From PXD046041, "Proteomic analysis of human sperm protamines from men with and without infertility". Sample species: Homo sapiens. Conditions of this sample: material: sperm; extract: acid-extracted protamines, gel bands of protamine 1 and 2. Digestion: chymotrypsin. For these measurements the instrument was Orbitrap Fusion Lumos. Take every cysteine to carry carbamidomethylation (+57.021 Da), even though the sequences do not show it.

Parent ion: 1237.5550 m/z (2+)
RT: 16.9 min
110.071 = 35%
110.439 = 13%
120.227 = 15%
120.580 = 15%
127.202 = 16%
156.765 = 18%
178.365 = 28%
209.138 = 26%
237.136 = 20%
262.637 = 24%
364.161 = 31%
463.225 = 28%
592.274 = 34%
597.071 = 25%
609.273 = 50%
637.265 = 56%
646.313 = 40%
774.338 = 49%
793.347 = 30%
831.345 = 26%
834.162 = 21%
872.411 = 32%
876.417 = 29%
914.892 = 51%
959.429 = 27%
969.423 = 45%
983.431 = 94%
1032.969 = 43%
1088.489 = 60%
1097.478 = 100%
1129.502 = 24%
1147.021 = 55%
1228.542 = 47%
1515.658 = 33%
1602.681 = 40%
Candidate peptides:
- GQEQGHHGQEEQGLSPEHVEVY 90%
Share of listed intensity explained: 79% | Source protein: Protamine-2 (PRM2, P04554) | Protein positions: 23-44 | Species: Homo sapiens | Measured neutral mass: 2473.095 Da | Peptide ends: one end was not made by the enzyme | Order not fixed by the main ion series: G1-H6, Q9-L14, P16-E17
Interpreted peaks:
110.071 = 35% "immonium H"
110.439 = 13% "?"
120.227 = 15% "?"
120.580 = 15% "?"
127.202 = 16% "?"
156.765 = 18% "?"
178.365 = 28% "?"
209.138 = 26% "HV-CO internal"
237.136 = 20% "HV internal"
262.637 = 24% "?"
364.161 = 31% "PEH internal"
463.225 = 28% "PEHV internal"
592.274 = 34% "PEHVE internal"
597.071 = 25% "?"
609.273 = 50% "a6"
637.265 = 56% "b6"
646.313 = 40% "y5"
774.338 = 49% "b7"
793.347 = 30% "b15-NH3(2+)"
831.345 = 26% "b8"
834.162 = 21% "?"
872.411 = 32% "y7"
876.417 = 29% "?"
914.892 = 51% "b17(2+)"
959.429 = 27% "y8"
969.423 = 45% "?"
983.431 = 94% "b18(2+)"
1032.969 = 43% "b19(2+)"
1088.489 = 60% "b20-H2O(2+)"
1097.478 = 100% "b20(2+)"
1129.502 = 24% "?"
1147.021 = 55% "b21(2+)"
1228.542 = 47% "p-H2O(2+)"
1515.658 = 33% "b14"
1602.681 = 40% "b15"